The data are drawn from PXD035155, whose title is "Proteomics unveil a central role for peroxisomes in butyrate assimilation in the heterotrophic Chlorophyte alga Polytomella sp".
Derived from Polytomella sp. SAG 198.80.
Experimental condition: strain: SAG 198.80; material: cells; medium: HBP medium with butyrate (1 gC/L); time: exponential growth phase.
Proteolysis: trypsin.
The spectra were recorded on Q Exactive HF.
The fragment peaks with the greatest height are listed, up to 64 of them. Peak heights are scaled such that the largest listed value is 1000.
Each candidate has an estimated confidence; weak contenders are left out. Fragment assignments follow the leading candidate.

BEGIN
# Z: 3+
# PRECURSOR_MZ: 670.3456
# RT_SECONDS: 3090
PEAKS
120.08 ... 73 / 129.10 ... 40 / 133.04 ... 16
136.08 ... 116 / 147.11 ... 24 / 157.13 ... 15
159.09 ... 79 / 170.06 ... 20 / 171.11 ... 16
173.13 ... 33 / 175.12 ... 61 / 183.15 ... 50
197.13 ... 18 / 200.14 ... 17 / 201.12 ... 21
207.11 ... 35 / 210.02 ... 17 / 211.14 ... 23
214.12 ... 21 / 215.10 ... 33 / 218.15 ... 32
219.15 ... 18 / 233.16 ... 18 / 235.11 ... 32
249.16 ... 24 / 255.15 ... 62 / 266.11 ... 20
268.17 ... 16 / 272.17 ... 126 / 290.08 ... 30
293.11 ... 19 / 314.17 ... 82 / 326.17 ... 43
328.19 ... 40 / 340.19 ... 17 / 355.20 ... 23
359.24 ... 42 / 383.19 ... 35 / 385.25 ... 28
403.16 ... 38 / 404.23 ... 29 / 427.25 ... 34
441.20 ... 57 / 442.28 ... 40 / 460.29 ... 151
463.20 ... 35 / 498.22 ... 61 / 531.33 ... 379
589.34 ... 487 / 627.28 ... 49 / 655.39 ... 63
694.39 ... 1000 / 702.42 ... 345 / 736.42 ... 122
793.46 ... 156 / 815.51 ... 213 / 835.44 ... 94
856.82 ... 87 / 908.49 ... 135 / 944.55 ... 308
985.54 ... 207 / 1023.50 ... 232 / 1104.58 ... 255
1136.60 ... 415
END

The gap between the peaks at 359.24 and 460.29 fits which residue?
The interval measures 101.05 and matches threonine (T), residue mass 101.05.

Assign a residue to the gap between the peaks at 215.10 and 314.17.
A residue mass of 99.07, that of valine (V), matches the observed gap of 99.07.

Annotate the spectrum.
175.12 y1, 359.24 y3, 460.29 y4, 531.33 y5, 694.39 y6, 793.46 y7, 908.49 y8, 1023.50 y9, 1136.60 y10, 215.10 b2, 314.17 b3, 427.25 b4, 442.28 y4-H2O, 183.15 PL-CO internal, 211.14 PL internal, 268.17 GPL internal, 293.11 YE internal, 326.17 PLD internal, 328.19 DVL internal, 383.19 GPLD internal, 441.20 PLDD internal, 136.08 imm(Y)

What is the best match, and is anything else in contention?
VDVLYEGPLDDVYATAIR
Conf.: near certain, 99%
Next best: none close
Looks chimeric with: AYC[Carbamidomethyl]ELLGFLPR/2 at m/z 669.85, with 235.11 b2, 385.25 y3, 589.34 y5, 815.51 y7, 944.55 y8, 1104.58 y9